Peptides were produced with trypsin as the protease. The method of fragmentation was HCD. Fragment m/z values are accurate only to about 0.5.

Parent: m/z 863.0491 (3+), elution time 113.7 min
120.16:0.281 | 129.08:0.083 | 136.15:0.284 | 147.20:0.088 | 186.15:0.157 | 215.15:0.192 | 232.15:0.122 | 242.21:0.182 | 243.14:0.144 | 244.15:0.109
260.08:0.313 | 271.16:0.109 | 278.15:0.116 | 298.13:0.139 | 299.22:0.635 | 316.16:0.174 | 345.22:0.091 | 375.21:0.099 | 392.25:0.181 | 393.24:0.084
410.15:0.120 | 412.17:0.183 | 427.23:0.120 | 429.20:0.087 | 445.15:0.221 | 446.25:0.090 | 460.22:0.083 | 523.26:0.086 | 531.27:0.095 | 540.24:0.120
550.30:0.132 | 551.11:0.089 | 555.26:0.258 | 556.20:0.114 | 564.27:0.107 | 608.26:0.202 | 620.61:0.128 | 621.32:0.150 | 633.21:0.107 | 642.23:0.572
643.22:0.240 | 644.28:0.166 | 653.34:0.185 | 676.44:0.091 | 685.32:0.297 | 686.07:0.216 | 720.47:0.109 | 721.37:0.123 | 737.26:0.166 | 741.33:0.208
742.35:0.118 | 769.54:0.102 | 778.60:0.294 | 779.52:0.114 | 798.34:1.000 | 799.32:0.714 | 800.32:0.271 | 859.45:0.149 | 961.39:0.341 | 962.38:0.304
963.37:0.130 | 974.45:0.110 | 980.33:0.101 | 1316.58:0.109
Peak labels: 147.20 y1+ +K, 278.15 y2+ +M, 392.25 y3+ +N, 555.26 y4+ +Y, 642.23 y5+ +S, 741.33 y6+ +V, 798.34 y7+ +G, 961.39 y8+ +Y, 260.08 b2+ +(cam)-DS, 445.15 b4+ +GQ, 608.26 b5+ +Y, 737.26 b6+ +E, 980.33 b8+ +KD, 564.27 b9++ +F, 685.32 b11++ +LE, 778.60 b13++ +AD, 129.08 y1-H2O+, 427.23 b4-H2O+, 676.44 b11-H2O++, 769.54 b13-H2O++, 232.15 a2+, 120.16 imm F, 136.15 imm Y, 446.25 b4+ isotope, 556.20 y4+ isotope, 643.22 y5+ isotope, 742.35 y6+ isotope
Best hit: (cam)-DSGQYEKDFLEADAYGVSYNMK 70%